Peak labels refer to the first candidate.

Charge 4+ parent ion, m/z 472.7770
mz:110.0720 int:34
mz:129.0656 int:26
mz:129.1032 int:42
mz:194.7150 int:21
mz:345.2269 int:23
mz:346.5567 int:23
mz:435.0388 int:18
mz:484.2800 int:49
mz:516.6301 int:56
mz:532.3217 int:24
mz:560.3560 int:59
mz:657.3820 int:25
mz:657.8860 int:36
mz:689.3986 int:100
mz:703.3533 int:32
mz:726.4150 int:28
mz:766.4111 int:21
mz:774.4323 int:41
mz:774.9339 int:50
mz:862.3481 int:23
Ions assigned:
- 345.23: y3 +LGR
- 560.36: y5 +SK
- 689.40: y6 +E
- 657.38: y12++
- 484.28: y13+++ +H
- 774.43: y14++ +P
- 516.63: y14+++
- 129.07: b2 +AG
- 110.07: Imm-H
- 657.89: y12++ iso1
- 774.93: y14++ iso1
Hits:
- AGVLPHALINNVESKLGR - 0.90
Modified residues: none; Calculated monoisotopic mass: 1887.0690 Da; Cleavages seen: 7 of 17; Protein: methylaspartate ammonia-lyase (DEACI_0128, A0A8S0WDS4); Location: 190-207

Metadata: The sample originates from Acididesulfobacillus acetoxydans. Conditions of this sample: strain: DSM 29876; material: cells; medium: anoxic basal medium with glycerol and yeast extract; time: mid-exponential phase; treatment: sulfate as electron acceptor (20 mM sulfate). Protease used: trypsin. Fragment spectra were generated by HCD and measured on Orbitrap Exploris 480.